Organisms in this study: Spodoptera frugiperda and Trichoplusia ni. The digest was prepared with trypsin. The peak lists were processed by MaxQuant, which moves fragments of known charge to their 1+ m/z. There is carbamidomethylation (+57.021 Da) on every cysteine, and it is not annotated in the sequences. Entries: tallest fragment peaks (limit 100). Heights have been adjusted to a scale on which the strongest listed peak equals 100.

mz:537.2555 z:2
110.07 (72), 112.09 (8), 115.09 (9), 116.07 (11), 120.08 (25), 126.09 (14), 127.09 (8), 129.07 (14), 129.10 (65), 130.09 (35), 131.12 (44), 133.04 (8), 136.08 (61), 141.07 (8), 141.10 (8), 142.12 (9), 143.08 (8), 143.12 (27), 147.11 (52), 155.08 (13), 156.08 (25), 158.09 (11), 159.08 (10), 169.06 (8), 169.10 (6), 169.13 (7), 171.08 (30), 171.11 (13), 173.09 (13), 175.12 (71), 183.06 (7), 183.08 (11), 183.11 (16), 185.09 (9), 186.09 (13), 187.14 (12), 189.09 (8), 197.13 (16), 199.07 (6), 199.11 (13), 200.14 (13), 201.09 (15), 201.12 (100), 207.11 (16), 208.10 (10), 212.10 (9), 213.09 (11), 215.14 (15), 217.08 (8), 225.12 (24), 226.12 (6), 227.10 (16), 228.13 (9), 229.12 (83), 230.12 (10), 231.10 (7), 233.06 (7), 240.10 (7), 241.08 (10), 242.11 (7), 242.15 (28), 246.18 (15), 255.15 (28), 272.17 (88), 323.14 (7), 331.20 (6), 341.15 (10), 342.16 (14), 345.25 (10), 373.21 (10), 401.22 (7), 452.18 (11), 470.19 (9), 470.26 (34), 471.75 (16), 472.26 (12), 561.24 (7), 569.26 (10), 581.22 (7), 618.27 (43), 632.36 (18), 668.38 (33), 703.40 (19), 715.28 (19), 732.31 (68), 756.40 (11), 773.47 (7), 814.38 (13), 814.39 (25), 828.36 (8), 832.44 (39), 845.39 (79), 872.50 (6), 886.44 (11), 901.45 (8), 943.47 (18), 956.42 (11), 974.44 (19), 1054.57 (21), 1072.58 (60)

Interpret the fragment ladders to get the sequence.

In neutral form, the 2+ precursor at m/z 537.2555 has a mass of 1072.496 Da.

y series, reading in from the C-terminus, initial value water plus a proton (19.018):
y1 175.12: +156.10 = R
y2 272.17: +97.05 = P
y3 401.22: +129.05 = E
y4 561.24: +160.02 = C(+57.02)
y5 618.27: +57.03 = G
y6 732.31: +114.04 = N
y7 845.39: +113.08 = L/I
y8 974.44: +129.05 = E
Between the last y ion and the whole peptide (MH+): 99.06 = V

We match the spectrum to VELNGCEPR, calculated mass 1072.497 Da. The ladders do not distinguish L from I.

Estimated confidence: very high
Ion assignments:
112.09 Imm-R-NH3
133.04 Imm-C(cam)
158.09 y1-NH3
175.12 y1
201.12 a2
229.12 b2
255.15 y2-NH3
272.17 y2
401.22 y3
561.24 y4
618.27 y5
715.28 y6-NH3
732.31 y6
828.36 y7-NH3
845.39 y7
956.42 y8-H2O
974.44 y8